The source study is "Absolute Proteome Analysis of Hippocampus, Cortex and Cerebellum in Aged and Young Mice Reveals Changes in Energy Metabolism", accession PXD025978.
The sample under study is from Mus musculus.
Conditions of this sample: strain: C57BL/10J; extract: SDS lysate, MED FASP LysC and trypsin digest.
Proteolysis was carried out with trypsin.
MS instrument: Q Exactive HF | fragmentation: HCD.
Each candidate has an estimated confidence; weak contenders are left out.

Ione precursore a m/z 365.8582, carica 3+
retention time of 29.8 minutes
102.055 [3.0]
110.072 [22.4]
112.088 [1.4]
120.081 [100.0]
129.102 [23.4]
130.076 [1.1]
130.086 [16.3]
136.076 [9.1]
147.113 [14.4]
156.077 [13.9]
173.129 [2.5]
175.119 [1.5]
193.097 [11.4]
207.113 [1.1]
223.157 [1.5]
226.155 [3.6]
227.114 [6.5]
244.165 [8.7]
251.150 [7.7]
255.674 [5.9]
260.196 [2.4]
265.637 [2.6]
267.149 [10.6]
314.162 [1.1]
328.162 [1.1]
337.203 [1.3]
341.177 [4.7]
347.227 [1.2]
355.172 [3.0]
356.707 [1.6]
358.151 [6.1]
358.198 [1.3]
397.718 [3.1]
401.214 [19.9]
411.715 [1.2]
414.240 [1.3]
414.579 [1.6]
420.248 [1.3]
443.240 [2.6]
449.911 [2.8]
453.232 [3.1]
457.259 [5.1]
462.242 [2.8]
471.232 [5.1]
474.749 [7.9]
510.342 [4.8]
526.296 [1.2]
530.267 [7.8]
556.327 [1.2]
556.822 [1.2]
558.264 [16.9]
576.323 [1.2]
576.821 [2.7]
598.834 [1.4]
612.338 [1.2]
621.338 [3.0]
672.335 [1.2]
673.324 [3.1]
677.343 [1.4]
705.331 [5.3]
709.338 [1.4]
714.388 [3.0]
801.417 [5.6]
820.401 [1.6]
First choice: FFSGDR[Methyl]GAPK (medium); or FFSGD[Methyl]RGAPK (very low)
Positional isomers that this scan does not fully resolve.
Peak assignments for the leading candidate: imm. F = 120.08, y1-H2O = 129.10, y8++ = 401.21, y1-NH3 = 130.09, y1 = 147.11, a2 = 267.15, y2 = 244.17, y9++ = 474.75, y8 = 801.42, y2-H2O = 226.16, y7 = 714.39